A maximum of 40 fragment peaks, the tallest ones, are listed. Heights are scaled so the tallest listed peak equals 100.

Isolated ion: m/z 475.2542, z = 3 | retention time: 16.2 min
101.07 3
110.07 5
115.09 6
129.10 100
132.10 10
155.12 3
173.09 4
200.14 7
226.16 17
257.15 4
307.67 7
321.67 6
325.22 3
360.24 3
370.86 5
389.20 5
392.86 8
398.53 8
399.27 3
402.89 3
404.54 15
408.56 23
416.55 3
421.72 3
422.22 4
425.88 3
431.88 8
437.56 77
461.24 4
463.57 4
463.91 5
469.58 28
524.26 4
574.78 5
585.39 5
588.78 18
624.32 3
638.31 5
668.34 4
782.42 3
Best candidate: AERREHEREVL
Certainty: fairly confident
Monoisotopic mass: 1422.7328 Da
Matched intensity: 27%
Backbone bonds with an ion: 4 of 10
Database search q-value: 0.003
What each peak is:
101.07 3 none
110.07 5 imm H
115.09 6 none
129.10 100 none
132.10 10 y1
155.12 3 none
173.09 4 a2
200.14 7 none
226.16 17 none
257.15 4 b4²⁺
307.67 7 none
321.67 6 b5²⁺
325.22 3 none
360.24 3 none
370.86 5 none
389.20 5 none
392.86 8 none
398.53 8 none
399.27 3 none
402.89 3 none
404.54 15 none
408.56 23 y9³⁺
416.55 3 none
421.72 3 none
422.22 4 none
425.88 3 none
431.88 8 none
437.56 77 none
461.24 4 none
463.57 4 none
463.91 5 none
469.58 28 p-NH3³⁺
524.26 4 b8-NH3²⁺
574.78 5 none
585.39 5 none
588.78 18 b9-NH3²⁺
624.32 3 b5-H2O
638.31 5 b10-NH3²⁺
668.34 4 y10-NH3²⁺
782.42 3 y6

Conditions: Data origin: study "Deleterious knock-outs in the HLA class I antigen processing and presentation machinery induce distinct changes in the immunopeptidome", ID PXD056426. The origin of the sample is Homo sapiens. Experimental condition: strain: HAP1; material: cultured cells; extract: HLA class I immunopeptides (W6/32 immunoprecipitation). The experiment did not involve protease digestion of the sample. Setup: Q Exactive HF, HCD.